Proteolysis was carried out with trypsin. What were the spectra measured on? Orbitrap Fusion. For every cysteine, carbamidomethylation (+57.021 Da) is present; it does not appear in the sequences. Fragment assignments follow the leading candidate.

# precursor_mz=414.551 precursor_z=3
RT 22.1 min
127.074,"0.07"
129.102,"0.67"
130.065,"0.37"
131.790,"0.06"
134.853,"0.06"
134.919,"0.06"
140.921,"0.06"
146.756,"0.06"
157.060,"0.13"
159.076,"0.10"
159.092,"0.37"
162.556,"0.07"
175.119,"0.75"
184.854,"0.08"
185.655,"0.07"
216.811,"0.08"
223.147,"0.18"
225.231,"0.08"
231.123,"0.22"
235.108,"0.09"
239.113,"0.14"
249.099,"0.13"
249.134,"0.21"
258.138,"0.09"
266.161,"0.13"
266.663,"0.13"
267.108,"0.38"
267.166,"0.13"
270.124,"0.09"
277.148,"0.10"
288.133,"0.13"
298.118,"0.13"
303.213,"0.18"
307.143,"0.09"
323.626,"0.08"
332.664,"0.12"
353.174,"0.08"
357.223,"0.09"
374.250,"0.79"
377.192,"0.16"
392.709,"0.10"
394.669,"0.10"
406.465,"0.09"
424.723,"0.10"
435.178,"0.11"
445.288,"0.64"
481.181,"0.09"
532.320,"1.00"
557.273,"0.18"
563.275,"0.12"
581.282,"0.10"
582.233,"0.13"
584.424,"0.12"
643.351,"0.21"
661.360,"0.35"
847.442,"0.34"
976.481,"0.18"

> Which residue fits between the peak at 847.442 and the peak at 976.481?
The difference is 129.039, which corresponds to glutamate (E), residue mass 129.043.

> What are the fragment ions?
159.076 (int. SA), 159.092 (immonium W), 175.119 (y1+), 223.147 (y4++), 239.113 (int. HE-CO), 249.099 (int. HE-H2O), 249.134 (b2-NH3+), 266.161 (b2+), 266.663 (y5++), 267.108 (int. HE), 303.213 (y2+), 357.223 (y3-NH3+), 374.250 (y3+), 377.192 (b3-H2O+), 445.288 (y4+), 532.320 (y5+), 557.273 (y9++), 563.275 (b4-H2O+), 581.282 (b4+), 582.233 (int. HEWE), 643.351 (y6-H2O+), 661.360 (y6+), 847.442 (y7+), 976.481 (y8+)

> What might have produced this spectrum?
KHEWESAAKR
Assignment confidence: 0.99
Other possibilities: none

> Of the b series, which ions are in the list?
b2 and b4.

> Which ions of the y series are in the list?
y1, y2, y3, y4, y5, y6, y7, y8 and y9.